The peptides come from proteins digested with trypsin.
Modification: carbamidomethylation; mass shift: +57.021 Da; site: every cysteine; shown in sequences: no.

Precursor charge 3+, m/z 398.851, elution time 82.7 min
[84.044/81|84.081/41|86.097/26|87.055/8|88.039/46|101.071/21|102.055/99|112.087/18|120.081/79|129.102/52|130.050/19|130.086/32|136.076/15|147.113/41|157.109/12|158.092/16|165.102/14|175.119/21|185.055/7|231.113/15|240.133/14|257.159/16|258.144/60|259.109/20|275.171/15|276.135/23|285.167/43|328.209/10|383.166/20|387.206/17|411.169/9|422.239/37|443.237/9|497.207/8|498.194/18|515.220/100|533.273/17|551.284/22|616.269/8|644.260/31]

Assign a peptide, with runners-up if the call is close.
RQDDEEFQK
Probability: 99%

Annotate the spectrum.
imm(E-H2O) (84.044); imm(K-NH3) (84.081); imm(D) (88.039); imm(Q) (101.071); imm(E) (102.055); imm(R-NH3) (112.087); imm(F) (120.081); y1-H2O (129.102); y1-NH3 (130.086); y1 (147.113); y2-H2O (257.159); y2-NH3 (258.144); y2 (275.171); int. FQ (276.135); b2 (285.167); b3-NH3 (383.166); y3 (422.239); b4-H2O (497.207); b4-NH3 (498.194); b4 (515.220); y4-H2O (533.273); y4 (551.284); a5 (616.269); b5 (644.260)

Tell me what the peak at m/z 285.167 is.
m/z 285.167, ion b2, the first 2 residues (RQ), charge 1+.

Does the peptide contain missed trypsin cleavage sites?
Number missed: 1, directly after R1.